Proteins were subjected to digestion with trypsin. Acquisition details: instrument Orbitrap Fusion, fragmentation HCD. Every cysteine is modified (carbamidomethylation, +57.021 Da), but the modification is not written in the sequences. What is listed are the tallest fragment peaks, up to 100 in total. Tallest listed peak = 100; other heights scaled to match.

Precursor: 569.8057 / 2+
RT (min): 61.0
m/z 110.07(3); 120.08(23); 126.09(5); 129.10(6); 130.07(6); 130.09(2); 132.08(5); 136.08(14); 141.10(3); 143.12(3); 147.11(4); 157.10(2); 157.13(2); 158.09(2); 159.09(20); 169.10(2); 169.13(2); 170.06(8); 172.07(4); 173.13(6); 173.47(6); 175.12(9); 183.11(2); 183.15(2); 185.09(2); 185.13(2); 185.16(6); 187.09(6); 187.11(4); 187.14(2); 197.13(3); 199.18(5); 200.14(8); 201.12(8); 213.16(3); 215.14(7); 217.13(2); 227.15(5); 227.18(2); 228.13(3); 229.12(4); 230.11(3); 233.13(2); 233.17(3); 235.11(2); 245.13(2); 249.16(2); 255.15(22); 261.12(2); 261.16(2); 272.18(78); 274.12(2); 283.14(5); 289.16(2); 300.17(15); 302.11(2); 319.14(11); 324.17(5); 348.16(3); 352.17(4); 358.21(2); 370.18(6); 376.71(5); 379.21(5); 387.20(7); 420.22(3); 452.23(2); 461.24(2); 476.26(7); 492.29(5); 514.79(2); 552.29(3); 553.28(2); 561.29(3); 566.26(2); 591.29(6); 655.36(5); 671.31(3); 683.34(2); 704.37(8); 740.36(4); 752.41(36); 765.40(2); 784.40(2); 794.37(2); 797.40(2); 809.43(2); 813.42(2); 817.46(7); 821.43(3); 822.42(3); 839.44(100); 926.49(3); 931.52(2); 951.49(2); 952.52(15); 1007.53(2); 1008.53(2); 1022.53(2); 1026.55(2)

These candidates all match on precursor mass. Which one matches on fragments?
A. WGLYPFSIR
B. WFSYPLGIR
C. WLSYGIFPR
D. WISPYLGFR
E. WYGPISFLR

Option D, WISPYLGFR. For the b and y ions, the match counts are 2 for A, 2 for B, 9 for C, 11 for D and 2 for E.

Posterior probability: 99%
Interpreted peaks:
175.12,y1+
379.21,y3+
492.29,y4+
655.36,y5+
752.41,y6+
376.71,y6++
839.44,y7+
420.22,y7++
952.52,y8+
300.17,b2+
387.20,b3+
158.09,y1-NH3+
821.43,y7-H2O+
822.42,y7-NH3+
272.18,a2+
561.29,prec-NH3++
157.10,internal SP-CO
173.13,internal IS-CO
183.11,internal IS-H2O
185.09,internal SP
201.12,internal IS
233.13,internal PY-CO
261.12,internal PY
348.16,internal SPY
461.24,internal ISPY
120.08,imm F
136.08,imm Y
159.09,imm W